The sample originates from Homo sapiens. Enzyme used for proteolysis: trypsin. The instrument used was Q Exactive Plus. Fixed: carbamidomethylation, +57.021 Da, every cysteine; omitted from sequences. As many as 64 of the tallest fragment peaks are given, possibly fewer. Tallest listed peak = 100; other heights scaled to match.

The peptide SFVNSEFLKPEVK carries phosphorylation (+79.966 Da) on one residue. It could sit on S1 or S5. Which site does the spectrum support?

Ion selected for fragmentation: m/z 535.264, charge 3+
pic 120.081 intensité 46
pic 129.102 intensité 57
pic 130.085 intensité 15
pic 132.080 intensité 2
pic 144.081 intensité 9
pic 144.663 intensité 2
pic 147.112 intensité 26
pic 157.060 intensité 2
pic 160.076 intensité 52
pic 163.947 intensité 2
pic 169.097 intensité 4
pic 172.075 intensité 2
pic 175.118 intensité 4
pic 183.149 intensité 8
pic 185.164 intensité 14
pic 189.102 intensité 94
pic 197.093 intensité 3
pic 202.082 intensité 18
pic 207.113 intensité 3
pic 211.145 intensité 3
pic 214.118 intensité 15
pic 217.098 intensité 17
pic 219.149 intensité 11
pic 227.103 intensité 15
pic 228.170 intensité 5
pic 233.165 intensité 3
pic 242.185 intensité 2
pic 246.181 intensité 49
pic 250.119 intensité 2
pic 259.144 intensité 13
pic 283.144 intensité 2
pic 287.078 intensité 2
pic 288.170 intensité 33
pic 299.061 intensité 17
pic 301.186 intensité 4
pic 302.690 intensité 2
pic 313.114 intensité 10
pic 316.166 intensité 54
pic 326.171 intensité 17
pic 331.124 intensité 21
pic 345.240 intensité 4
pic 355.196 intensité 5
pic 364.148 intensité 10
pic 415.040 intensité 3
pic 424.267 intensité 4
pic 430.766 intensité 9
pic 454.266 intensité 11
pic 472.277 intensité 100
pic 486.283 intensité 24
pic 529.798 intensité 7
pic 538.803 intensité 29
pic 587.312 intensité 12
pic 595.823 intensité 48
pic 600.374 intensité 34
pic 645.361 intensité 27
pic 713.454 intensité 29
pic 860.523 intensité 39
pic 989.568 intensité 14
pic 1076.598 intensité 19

It is on S1, making the peptide S[Phospho]FVNSEFLKPEVK. On the basis of y9^2 at 538.803, y10^2 at 595.823 and y11^2 at 645.361, the site that fits is S1, not S5.

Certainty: very strong, 99%
Fragment ions:
m/z 120.081: imm(F)
m/z 129.102: y1-H2O
m/z 130.085: y1-NH3
m/z 147.112: y1
m/z 202.082: internal-NS
m/z 214.118: internal-VN
m/z 217.098: b2-H3PO4
m/z 227.103: internal-PE
m/z 228.170: y2-H2O
m/z 242.185: internal-LK
m/z 246.181: y2
m/z 287.078: a2
m/z 313.114: internal-NSE-H2O
m/z 316.166: b3-H3PO4
m/z 326.171: internal-PEV
m/z 331.124: internal-NSE
m/z 355.196: internal-KPE
m/z 364.148: internal-SEF
m/z 430.766: y7^2
m/z 454.266: y4-H2O
m/z 472.277: y4
m/z 486.283: y8-H2O^2
m/z 529.798: y9-H2O^2
m/z 538.803: y9^2
m/z 587.312: y10-NH3^2
m/z 595.823: y10^2
m/z 600.374: y5
m/z 645.361: y11^2
m/z 713.454: y6
m/z 860.523: y7
m/z 989.568: y8
m/z 1076.598: y9